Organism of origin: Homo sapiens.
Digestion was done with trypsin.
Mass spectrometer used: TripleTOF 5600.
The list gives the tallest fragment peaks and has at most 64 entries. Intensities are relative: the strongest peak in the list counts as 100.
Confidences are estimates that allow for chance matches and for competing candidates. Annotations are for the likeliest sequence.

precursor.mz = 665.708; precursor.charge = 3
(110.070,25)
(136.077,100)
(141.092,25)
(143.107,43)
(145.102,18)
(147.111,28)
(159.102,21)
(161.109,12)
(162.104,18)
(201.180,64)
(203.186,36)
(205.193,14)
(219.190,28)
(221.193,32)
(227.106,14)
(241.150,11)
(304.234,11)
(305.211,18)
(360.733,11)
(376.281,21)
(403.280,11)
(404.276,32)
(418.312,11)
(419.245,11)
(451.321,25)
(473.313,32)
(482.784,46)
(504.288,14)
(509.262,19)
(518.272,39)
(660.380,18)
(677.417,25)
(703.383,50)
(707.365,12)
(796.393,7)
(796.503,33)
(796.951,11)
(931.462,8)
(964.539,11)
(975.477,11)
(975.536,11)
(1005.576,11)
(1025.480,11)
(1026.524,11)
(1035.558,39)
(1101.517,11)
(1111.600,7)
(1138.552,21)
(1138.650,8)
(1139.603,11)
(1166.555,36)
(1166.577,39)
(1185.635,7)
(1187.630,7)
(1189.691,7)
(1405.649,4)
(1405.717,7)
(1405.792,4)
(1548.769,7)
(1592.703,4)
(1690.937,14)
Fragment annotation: 451.321 y1 | 677.417 y3 | 964.539 y5 | 482.784 y5^2+ | 1405.717 y9 | 703.383 y9^2+ | 404.276 b1 | 660.380 y3-NH3 | 473.313 b2-H2O | 376.281 a1
Top candidate: (itraq8)-VSVPQTDMRPEK(itraq8), probable, 90%
Modifications: an iTRAQ 8-plex tag on the N-terminus and an iTRAQ 8-plex tag on K12
Calculated monoisotopic mass: 1994.1080 Da
Matched intensity: 21%
From protein: Integrin beta-4 (ITGB4, P16144)
Location: 178-189
Species: Homo sapiens
Measured neutral mass: 1994.102 Da
Stretches of unproven order: S2-V3, P4-D7, M8-R9, P10-E11